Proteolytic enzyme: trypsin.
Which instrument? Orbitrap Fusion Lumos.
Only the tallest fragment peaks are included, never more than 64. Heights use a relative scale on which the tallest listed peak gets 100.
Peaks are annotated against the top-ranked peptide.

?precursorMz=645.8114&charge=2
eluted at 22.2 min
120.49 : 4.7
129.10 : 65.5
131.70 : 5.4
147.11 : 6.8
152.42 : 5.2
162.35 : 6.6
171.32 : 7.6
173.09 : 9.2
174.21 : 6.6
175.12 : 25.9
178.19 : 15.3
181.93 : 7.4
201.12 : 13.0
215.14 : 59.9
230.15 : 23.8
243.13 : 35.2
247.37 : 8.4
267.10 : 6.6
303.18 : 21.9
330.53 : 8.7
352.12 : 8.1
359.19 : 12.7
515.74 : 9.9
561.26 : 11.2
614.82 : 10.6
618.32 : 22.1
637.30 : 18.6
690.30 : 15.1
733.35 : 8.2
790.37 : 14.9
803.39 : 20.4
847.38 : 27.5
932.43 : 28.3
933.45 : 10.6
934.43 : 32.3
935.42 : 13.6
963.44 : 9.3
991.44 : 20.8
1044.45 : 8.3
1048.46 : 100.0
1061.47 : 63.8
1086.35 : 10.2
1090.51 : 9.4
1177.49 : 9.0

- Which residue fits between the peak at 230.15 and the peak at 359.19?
  Taking the difference yields 129.04, in agreement with glutamate (E), residue mass 129.04.

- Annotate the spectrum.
  175.12 → y1
230.15 → b2
303.18 → y2
359.19 → b3
561.26 → y4
637.30 → precursor-NH3 2+
690.30 → y5
803.39 → y6
932.43 → y7
1044.45 → y8-NH3
1061.47 → y8

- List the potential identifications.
  TKEELEEEQR
How sure: 99%

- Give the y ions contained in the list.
  y1, y2, y4, y5, y6, y7 and y8.

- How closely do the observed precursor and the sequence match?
  Theoretical m/z = 645.8122, thus error = -1.3 ppm.

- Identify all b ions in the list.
  b2 and b3.